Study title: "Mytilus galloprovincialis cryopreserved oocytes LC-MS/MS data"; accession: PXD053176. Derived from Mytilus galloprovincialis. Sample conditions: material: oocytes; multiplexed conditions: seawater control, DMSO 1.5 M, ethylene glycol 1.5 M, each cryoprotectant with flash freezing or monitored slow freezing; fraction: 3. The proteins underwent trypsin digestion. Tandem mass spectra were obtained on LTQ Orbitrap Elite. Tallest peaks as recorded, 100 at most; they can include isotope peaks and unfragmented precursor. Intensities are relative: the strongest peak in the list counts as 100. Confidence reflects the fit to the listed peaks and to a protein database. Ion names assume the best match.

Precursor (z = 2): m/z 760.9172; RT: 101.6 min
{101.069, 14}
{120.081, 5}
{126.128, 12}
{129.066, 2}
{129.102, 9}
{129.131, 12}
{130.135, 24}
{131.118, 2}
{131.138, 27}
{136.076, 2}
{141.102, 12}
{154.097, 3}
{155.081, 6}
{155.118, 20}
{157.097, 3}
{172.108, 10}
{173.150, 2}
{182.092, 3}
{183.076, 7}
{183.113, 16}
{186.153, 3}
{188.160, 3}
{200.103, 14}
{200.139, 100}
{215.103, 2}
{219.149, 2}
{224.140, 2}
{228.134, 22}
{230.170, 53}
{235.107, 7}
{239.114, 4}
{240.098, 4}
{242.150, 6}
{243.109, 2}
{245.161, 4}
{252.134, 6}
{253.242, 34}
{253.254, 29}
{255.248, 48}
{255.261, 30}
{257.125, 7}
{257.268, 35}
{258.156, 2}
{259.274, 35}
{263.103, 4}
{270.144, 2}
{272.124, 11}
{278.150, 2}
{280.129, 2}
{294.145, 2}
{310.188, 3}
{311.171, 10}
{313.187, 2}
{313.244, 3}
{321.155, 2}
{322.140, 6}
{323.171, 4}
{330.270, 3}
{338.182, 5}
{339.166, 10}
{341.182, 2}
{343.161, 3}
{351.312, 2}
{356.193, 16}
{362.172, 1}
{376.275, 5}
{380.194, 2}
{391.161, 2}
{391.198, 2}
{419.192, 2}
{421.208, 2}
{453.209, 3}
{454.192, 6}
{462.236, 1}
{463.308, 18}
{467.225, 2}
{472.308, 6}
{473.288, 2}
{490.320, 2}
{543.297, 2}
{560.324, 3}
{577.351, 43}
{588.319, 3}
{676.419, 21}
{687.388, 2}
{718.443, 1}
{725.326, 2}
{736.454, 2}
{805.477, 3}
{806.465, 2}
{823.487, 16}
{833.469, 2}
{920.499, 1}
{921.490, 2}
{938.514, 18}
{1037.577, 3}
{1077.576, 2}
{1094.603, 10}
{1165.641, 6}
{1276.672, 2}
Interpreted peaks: y2 +K(+229.16)S = 463.308, y3 +N = 577.351, y4 +V = 676.419, y5 +F = 823.487, y6 +D = 938.514, y7 +V = 1037.577, y8 +G = 1094.603, y9 +A = 1165.641, b2 +NI = 228.134, b3 +Q = 356.193, y3-NH3 = 560.324, y5-H2O = 805.477, y5-NH3 = 806.465, y6-H2O = 920.499, y6-NH3 = 921.490, y8-NH3 = 1077.576, y10-NH3 = 1276.672, b3-H2O = 338.182, b3-NH3 = 339.166, b5-NH3 = 467.225, a2 = 200.139, int. QAG = 257.125, int. GVD = 272.124, int. IQA = 313.187, int. AGVD = 343.161, int. VDF = 362.172, int. GVDF = 419.192, int. FVNK(+229.16) = 718.443, imm(Q) = 101.069, imm(F) = 120.081, whole tag = 230.170, tag reporter = 126.128, tag reporter = 129.131, tag reporter = 130.135, tag reporter = 131.138
Rank 1: NIQAGVDFVNK(+229.16)S
Estimated probability: 99%
PTMs: a TMT 6/10/11-plex tag on K11; Monoisotopic mass: 1519.8197 Da; Bond coverage: 9 of 11; Protein match: Malate dehydrogenase (MGAL_10B042068, A0A8B6C2Y2); Residues: 330-341; Species: Mytilus galloprovincialis; Order not fixed by the main ion series: N1-I2, K11-S12